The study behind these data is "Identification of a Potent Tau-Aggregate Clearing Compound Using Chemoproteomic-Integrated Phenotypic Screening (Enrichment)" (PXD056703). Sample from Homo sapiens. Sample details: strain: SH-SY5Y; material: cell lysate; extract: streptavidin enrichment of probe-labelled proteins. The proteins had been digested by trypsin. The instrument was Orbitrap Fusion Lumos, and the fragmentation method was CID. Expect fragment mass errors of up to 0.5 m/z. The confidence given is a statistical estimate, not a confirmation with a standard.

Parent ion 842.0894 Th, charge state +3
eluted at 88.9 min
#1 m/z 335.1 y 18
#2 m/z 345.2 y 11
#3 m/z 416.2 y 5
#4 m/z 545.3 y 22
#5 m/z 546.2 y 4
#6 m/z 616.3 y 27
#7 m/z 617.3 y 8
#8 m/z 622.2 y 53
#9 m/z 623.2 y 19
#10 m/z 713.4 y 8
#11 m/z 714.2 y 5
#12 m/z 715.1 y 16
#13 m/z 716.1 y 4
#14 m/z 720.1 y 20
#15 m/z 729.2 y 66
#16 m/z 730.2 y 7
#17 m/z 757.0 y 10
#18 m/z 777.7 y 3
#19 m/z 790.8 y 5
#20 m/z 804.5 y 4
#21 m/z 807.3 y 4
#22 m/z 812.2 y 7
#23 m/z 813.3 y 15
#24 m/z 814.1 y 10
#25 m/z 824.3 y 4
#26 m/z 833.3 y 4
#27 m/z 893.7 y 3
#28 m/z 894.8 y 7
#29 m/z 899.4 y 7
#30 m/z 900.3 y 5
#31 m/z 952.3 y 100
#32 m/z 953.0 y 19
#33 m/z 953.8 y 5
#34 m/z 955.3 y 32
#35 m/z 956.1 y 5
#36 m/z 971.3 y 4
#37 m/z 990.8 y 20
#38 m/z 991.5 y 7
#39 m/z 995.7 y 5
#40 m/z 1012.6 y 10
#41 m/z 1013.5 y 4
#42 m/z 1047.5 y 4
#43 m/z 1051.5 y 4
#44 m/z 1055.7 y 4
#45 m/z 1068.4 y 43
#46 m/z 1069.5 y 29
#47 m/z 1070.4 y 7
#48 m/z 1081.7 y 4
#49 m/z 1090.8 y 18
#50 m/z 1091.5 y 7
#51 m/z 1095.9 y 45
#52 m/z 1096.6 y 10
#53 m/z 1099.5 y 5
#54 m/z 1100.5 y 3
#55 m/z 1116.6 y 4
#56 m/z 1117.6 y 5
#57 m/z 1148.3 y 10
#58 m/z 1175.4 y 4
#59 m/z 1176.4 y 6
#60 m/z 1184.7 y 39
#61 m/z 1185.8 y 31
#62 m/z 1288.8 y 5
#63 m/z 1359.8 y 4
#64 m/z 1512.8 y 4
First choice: (+229.16)-DAEAPWLSK(+229.16)PAYDSAEC(+57.02)R
Estimated probability: 99%
Mods: a TMT 6/10/11-plex tag on the N-terminus, a TMT 6/10/11-plex tag on K9 and carbamidomethylation on C17; Molecular formula: C105[13C]8H172N26[15N]2O35S; Theoretical neutral mass: 2523.2470 Da; Mass error: -0.2 ppm; Explained intensity: 68%; Source protein: Isoform 2 of Elongation factor 1-delta (EEF1D, P29692-2); Location: 311-328; Species: Homo sapiens
Matched peaks:
335.1  y2
345.2  b1
416.2  b2
545.3  b3
546.2  b3 13C
616.3  b4
617.3  b4 13C
622.2  y5
623.2  y5 13C
720.1  b9-18(2+)
729.2  b9(2+)
757.0  y11(2+)
813.3  y12(2+) or b11(2+)
899.4  b6
952.3  b13(2+)
955.3  y14(2+)
971.3  y8
990.8  y15(2+)
995.7  b14(2+)
1012.6  b7
1013.5  b7 13C
1068.4  y9
1069.5  y9 13C
1090.8  y17(2+)
1095.9  b16(2+)
1099.5  b8
1100.5  b8 13C
1512.8  y11